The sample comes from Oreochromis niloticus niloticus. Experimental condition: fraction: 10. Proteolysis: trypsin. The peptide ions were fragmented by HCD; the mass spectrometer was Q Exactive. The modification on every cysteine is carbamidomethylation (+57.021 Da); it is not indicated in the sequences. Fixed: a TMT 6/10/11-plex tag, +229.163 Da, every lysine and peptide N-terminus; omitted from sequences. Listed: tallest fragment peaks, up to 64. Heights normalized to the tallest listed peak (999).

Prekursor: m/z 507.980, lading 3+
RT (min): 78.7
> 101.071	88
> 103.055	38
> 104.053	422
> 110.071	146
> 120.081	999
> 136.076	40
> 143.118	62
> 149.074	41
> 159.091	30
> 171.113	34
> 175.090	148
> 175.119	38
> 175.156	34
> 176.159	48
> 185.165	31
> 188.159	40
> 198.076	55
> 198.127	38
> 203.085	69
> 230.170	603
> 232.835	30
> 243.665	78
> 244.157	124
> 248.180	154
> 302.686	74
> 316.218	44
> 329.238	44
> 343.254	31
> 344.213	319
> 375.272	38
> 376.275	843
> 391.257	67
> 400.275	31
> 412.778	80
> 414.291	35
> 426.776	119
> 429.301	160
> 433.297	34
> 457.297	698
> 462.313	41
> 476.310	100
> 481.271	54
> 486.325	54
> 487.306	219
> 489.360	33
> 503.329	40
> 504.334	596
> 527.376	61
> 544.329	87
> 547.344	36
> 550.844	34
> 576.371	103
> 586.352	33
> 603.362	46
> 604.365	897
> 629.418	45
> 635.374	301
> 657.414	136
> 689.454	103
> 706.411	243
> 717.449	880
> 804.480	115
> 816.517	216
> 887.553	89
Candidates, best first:
1. NIFLVAMQK - 99%
Chemical formula: C65[13C]8H122N14[15N]2O16S
Calculated mass: 1520.9155 Da
Share of listed intensity explained: 79%
Bonds covered: 8 of 8
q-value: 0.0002
From protein: Signal peptidase complex subunit 2 (SPCS2, A0A669DUB7)
Protein positions: 116-124
Taxon: Oreochromis niloticus
Annotated peaks:
> 101.071	88 imm Q
> 103.055	38 n/a
> 104.053	422 imm M
> 110.071	146 n/a
> 120.081	999 imm F
> 136.076	40 n/a
> 143.118	62 internal VA-CO
> 149.074	41 n/a
> 159.091	30 n/a
> 171.113	34 internal VA
> 175.090	148 internal AM-CO
> 175.119	38 n/a
> 175.156	34 n/a
> 176.159	48 n/a
> 185.165	31 n/a
> 188.159	40 n/a
> 198.076	55 n/a
> 198.127	38 n/a
> 203.085	69 internal AM
> 230.170	603 tag ion
> 232.835	30 n/a
> 243.665	78 n/a
> 244.157	124 y2-NH3^2
> 248.180	154 n/a
> 302.686	74 n/a
> 316.218	44 a1
> 329.238	44 n/a
> 343.254	31 n/a
> 344.213	319 b1
> 375.272	38 n/a
> 376.275	843 y1
> 391.257	67 n/a
> 400.275	31 n/a
> 412.778	80 n/a
> 414.291	35 n/a
> 426.776	119 n/a
> 429.301	160 a2
> 433.297	34 n/a
> 457.297	698 b2
> 462.313	41 n/a
> 476.310	100 n/a
> 481.271	54 n/a
> 486.325	54 y2-H2O
> 487.306	219 y2-NH3
> 489.360	33 n/a
> 503.329	40 n/a
> 504.334	596 y2
> 527.376	61 n/a
> 544.329	87 n/a
> 547.344	36 n/a
> 550.844	34 n/a
> 576.371	103 a3
> 586.352	33 b3-H2O
> 603.362	46 n/a
> 604.365	897 b3
> 629.418	45 n/a
> 635.374	301 y3
> 657.414	136 n/a
> 689.454	103 a4
> 706.411	243 y4
> 717.449	880 b4
> 804.480	115 n/a
> 816.517	216 b5
> 887.553	89 b6